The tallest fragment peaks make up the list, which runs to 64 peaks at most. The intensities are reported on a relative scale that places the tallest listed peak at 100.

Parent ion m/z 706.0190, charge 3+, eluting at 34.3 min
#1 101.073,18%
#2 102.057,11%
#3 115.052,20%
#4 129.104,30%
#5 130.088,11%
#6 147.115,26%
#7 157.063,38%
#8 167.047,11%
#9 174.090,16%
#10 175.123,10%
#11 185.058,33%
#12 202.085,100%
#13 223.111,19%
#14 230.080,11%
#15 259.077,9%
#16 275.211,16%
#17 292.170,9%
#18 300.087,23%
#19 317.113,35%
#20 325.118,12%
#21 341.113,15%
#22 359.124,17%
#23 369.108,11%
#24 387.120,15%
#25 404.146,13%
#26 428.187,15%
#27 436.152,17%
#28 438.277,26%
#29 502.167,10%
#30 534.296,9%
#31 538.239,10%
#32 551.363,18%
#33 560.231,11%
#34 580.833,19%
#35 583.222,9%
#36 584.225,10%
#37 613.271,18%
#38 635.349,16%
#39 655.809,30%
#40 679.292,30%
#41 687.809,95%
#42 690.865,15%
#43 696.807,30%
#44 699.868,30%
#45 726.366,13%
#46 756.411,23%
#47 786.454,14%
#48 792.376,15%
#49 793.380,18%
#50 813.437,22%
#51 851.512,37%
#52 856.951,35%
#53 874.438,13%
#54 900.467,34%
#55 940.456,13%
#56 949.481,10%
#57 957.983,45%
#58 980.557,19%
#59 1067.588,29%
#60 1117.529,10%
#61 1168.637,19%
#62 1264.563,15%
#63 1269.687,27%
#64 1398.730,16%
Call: SNDSSNLETTSEGSGVIYKK (0.99)
Mods: none
Monoisotopic mass: 2114.9968 Da
Matched intensity: 56%
Cleavages seen: 15 of 19
Precursor neutral mass: 2115.035 Da
Order taken from the database: S1-N2, G13-V16
Fragment annotation:
| m/z | ion |
|---|---|
| 202.085 | b2 |
| 957.983 | y18++ |
| 851.512 | y8 |
| 856.951 | y16++ |
| 317.113 | b3 |
| 900.467 | y17++ |
| 185.058 | b2-NH3 |
| 129.104 | y1-H2O |
| 699.868 | y13++ |
| 1067.588 | y10 |
| 1269.687 | y12 |
| 438.277 | y3 |
| 147.115 | y1 |
| 756.411 | y14++ |
| 300.087 | b3-NH3 |
| 813.437 | y15++ |
| 1168.637 | y11 |
| 980.557 | y9 |
| 551.363 | y4 |
| 174.090 | a2 |
| 1398.730 | y13 |
| 635.349 | y12++ |
| 275.211 | y2 |
| 690.865 | y13-H2O++ |
| 387.120 | b4-NH3 |
| 404.146 | b4 |
| 130.088 | y1-NH3 |
| 230.080 | int(ND) |
| 102.057 | imm. E |
| 292.170 | int(YK) |
| 534.296 | y10++ |

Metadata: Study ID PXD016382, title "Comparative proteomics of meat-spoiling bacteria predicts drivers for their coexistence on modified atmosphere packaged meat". Sample conditions: material: bacterial cells; medium: meat simulation medium; time: exponential growth phase. Proteolysis was carried out with trypsin. For these measurements the instrument was Q Exactive HF-X and fragmentation was done by HCD.